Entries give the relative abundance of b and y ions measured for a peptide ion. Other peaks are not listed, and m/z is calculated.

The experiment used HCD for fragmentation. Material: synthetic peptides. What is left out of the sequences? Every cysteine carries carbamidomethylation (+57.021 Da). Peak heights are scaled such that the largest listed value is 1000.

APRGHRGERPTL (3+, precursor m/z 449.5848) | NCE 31
132.102, 512 <y1>
330.202, 212 <y3>
338.194, 469 <b6^2>
414.738, 175 <y7^2>
431.226, 508 <b8^2>
483.267, 229 <y8^2>
509.276, 383 <b9^2>
511.778, 924 <y9^2>
519.279, 305 <b5>
672.367, 1000 <y6>

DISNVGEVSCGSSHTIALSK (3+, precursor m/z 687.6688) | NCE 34
147.113, 1000 <y1>
229.118, 529 <b2>
234.145, 413 <y2>
316.150, 100 <b3>
347.229, 108 <y3>
418.266, 197 <y4>
430.193, 101 <b4>
472.264, 231 <y9^2>
529.262, 117 <b5>
531.350, 72 <y5>
580.790, 195 <y11^2>
624.306, 269 <y12^2>
673.840, 89 <y13^2>
766.872, 211 <y15^2>
769.457, 105 <y7>
856.489, 85 <y8>
1000.542, 174 <y10>
1160.573, 119 <y11>
1247.605, 205 <y12>

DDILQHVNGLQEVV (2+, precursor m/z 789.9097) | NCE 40
118.086, 271 <y1>
217.155, 381 <y2>
231.061, 363 <b2>
344.145, 1000 <b3>
457.229, 441 <b4>
468.233, 27 <b8^2>
474.256, 62 <y4>
496.743, 107 <b9^2>
553.285, 19 <b10^2>
585.288, 191 <b5>
617.315, 30 <b11^2>
722.347, 820 <b6>
821.415, 570 <b7>
935.458, 241 <b8>
992.480, 808 <b9>
1105.564, 442 <b10>
1122.590, 47 <y10>
1233.622, 112 <b11>
1362.665, 37 <b12>

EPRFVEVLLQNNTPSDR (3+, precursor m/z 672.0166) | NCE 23
175.119, 24 <y1>
237.619, 31 <y4^2>
402.186, 109 <y7^2>
429.229, 204 <b7^2>
466.215, 271 <y8^2>
474.231, 1000 <y4>
485.771, 670 <b8^2>
522.757, 376 <y9^2>
542.313, 438 <b9^2>
575.278, 420 <y5>
579.299, 59 <y10^2>
606.343, 187 <b10^2>
629.341, 115 <b5>
663.364, 224 <b11^2>
689.321, 433 <y6>
720.386, 134 <b12^2>
758.383, 122 <b6>
770.910, 459 <b13^2>
803.364, 875 <y7>
857.452, 534 <b7>
931.423, 662 <y8>
970.536, 859 <b8>
1044.507, 204 <y9>
1083.620, 297 <b9>

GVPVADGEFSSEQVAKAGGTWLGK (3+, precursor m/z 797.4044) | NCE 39
147.113, 403 <y1>
157.097, 122 <b2>
204.134, 1000 <y2>
254.150, 209 <b3>
317.218, 481 <y3>
503.298, 217 <y4>
604.345, 54 <y5>
661.367, 68 <y6>
716.383, 56 <y14^2>
718.388, 330 <y7>
789.425, 473 <y8>
833.433, 57 <y16^2>
917.520, 286 <y9>
988.557, 343 <y10>
1087.626, 194 <y11>
1215.684, 74 <y12>
1431.759, 88 <y14>
1518.791, 102 <y15>
1665.859, 63 <y16>

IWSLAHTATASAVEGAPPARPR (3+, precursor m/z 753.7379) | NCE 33
175.119, 327 <y1>
272.172, 214 <y2>
300.171, 151 <b2>
347.211, 157 <y6^2>
387.203, 180 <b3>
411.241, 162 <y8^2>
690.373, 131 <y14^2>
693.415, 208 <y6>
725.892, 344 <y15^2>
776.416, 742 <y16^2>
821.474, 91 <y8>
844.945, 613 <y17^2>
880.464, 647 <y18^2>
880.468, 647 <b8>
937.006, 229 <y19^2>
980.522, 1000 <y20^2>

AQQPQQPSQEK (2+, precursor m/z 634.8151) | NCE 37
147.113, 65 <y1>
200.103, 746 <b2>
276.155, 70 <y2>
294.653, 11 <y5^2>
328.162, 176 <b3>
404.214, 61 <y3>
471.238, 72 <y8^2>
491.246, 100 <y4>
553.273, 33 <b5>
588.299, 1000 <y5>
716.357, 64 <y6>
844.416, 39 <y7>
941.469, 595 <y8>
1069.527, 11 <y9>